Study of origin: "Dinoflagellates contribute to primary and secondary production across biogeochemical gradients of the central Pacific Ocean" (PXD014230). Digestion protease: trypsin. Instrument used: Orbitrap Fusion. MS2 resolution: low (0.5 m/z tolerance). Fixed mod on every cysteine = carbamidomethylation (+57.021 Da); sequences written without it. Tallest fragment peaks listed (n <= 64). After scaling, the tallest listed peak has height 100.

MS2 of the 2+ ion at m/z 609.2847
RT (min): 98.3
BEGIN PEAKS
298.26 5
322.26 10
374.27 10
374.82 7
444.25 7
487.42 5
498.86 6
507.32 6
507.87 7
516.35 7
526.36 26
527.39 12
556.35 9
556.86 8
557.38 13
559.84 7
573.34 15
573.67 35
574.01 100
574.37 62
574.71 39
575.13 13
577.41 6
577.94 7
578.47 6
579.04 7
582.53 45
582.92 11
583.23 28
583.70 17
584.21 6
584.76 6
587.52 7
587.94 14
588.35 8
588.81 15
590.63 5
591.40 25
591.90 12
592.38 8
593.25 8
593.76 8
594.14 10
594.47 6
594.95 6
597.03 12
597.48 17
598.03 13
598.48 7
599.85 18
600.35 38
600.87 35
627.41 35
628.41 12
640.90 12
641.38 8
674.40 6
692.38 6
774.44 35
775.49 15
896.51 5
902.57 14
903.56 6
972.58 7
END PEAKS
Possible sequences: {"VSEQFSAM[Oxidation]FR": "99%"}
Modifications: oxidation on M8
Precursor error: +0.2 ppm
Matched intensity: 30%
Cleavages seen: 6 of 9
Neutral mass: 1216.555 Da
Stretches of unproven order: S6-M8, F9-R10
Peak annotations: y2 = 322.26, y5 = 627.41, y6 = 774.44, y7 = 902.57, y8++ = 516.35, y9++ = 559.84, b4 = 444.25, b5 = 591.40, b8 = 896.51, b3-H2O = 298.26, b5-H2O = 573.34, b5-NH3 = 574.37, prec-H2O++ = 600.35, y5 13C = 628.41, y6 13C = 775.49, y7 13C = 903.56